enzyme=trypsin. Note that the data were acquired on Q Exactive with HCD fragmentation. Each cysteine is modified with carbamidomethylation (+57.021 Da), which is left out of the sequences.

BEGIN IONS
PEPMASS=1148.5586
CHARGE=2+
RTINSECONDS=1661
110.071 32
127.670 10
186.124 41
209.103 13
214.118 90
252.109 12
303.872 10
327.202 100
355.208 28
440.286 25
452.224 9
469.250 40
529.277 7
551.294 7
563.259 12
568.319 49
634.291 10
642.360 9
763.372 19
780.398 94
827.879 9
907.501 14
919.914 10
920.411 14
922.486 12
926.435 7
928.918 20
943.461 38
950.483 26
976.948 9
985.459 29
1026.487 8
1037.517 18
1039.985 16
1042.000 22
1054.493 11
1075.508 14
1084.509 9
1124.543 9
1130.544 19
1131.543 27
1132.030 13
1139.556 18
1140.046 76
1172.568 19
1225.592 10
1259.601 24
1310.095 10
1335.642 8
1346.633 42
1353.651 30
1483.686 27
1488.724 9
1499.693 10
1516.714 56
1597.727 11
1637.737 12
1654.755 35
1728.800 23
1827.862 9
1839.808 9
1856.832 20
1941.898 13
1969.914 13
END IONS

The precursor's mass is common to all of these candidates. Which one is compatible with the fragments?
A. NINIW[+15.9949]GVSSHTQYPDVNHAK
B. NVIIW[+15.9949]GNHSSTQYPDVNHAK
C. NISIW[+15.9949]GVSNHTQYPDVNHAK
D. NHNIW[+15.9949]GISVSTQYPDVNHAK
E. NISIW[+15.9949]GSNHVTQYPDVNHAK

The answer is B, NVIIW[+15.9949]GNHSSTQYPDVNHAK. For the b and y ions, the match counts are 16 for A, 32 for B, 15 for C, 18 for D and 15 for E.

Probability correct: 0.90
Fragment assignments:
H immonium	110.071
a2	186.124
int HA	209.103
b2	214.118
int NH	252.109
b3	327.202
y3	355.208
b4	440.286
y4-NH3	452.224
y4	469.250
y5-NH3	551.294
int PDVNH	563.259
y5	568.319
int PDVNHA	634.291
b5	642.360
y7-NH3	763.372
y7	780.398
y15²⁺	827.879
y16-H2O²⁺	919.914
y16-NH3²⁺	920.411
a8	922.486
y8-NH3	926.435
y16²⁺	928.918
y8	943.461
b8	950.483
y17-NH3²⁺	976.948
y17²⁺	985.459
b9	1037.517
b18²⁺	1039.985
y18²⁺	1042.000
y9-NH3	1054.493
b19²⁺	1075.508
b10	1124.543
prec-H2O²⁺	1139.556
prec-NH3²⁺	1140.046
y10	1172.568
b11	1225.592
y11	1259.601
b12-H2O	1335.642
y12	1346.633
b12	1353.651
y13	1483.686
a13	1488.724
b13-NH3	1499.693
b13	1516.714
y14	1597.727
y15-NH3	1637.737
y15	1654.755
b15	1728.800
b16	1827.862
y16-NH3	1839.808
y16	1856.832
b17	1941.898
y17	1969.914